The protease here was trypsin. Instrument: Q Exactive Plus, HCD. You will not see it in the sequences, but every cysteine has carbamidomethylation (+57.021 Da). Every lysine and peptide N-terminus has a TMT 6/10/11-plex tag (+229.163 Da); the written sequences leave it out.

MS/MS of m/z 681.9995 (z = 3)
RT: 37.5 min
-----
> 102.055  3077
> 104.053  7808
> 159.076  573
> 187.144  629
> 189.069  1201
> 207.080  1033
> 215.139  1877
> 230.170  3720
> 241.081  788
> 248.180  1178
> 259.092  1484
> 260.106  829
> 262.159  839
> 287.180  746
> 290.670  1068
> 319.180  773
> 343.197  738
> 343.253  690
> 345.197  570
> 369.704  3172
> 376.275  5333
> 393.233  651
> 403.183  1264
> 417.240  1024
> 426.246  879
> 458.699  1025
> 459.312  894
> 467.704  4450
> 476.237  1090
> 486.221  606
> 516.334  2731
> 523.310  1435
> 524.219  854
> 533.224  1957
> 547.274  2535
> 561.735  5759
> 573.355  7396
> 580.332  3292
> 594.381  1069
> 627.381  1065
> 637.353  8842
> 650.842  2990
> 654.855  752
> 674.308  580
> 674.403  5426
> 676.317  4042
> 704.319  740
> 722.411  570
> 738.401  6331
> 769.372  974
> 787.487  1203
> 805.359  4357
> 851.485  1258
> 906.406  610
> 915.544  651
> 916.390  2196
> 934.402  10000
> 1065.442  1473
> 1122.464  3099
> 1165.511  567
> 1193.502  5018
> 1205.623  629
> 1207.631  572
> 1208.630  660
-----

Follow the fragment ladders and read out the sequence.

The neutral mass calculated from the precursor m/z 681.9995 and charge 3+ is 2042.977 Da.

y series, C-terminal residue first, counted from water plus a proton (19.018):
y1 376.275: +357.257 = K(+229.16)
y2 523.310: +147.035 = M(+15.99)
y3 580.332: +57.022 = G
y4 637.353: +57.021 = G
y5 738.401: +101.048 = T
y6 851.485: +113.084 = L/I
From: last y ion; to: whole peptide (MH+); difference: 1192.50 = a gap that this step does not resolve

For the b series, read from the N-terminus and start from a proton (1.007):
b1 345.197: +344.190 = D with the terminal +229.16
b2 476.237: +131.040 = M
b3 547.274: +71.037 = A
b4 676.317: +129.043 = E
b5 805.359: +129.042 = E
b6 934.402: +129.043 = E
b7 1065.442: +131.040 = M
b8 1122.464: +57.022 = G
b9 1193.502: +71.038 = A

Matched peptide: DMAEEEMGALTGGM[Oxidation]K. Calculated mass: 2042.973 Da. Note that the steps do not separate L from I.

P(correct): 0.99
Labelled peaks: 102.06 [imm(E)] | 104.05 [imm(M)] | 159.08 [int(TG)] | 187.14 [int(LT-CO)] | 189.07 [int(MG)] | 215.14 [int(LT)] | 230.17 [cleaved tag] | 241.08 [int(EE-H2O)] | 259.09 [int(EE)] | 260.11 [int(MGA)] | 262.16 [y2^2+] | 287.18 [y4-CH4SO^2+] | 290.67 [y3^2+] | 319.18 [y4^2+] | 343.20 [int(GALT)] | 345.20 [b1] | 369.70 [y5^2+] | 376.28 [y1] | 417.24 [y6-H2O^2+] | 426.25 [y6^2+] | 459.31 [y2-CH4SO] | 476.24 [b2] | 516.33 [y3-CH4SO] | 523.31 [y2] | 547.27 [b3] | 573.36 [y4-CH4SO] | 580.33 [y3] | 637.35 [y4] | 674.40 [y5-CH4SO] | 676.32 [b4] | 738.40 [y5] | 787.49 [y6-CH4SO] | 805.36 [b5] | 851.49 [y6] | 906.41 [a6] | 915.54 [y8-CH4SO] | 916.39 [b6-H2O] | 934.40 [b6] | 1065.44 [b7] | 1122.46 [b8] | 1165.51 [a9] | 1193.50 [b9]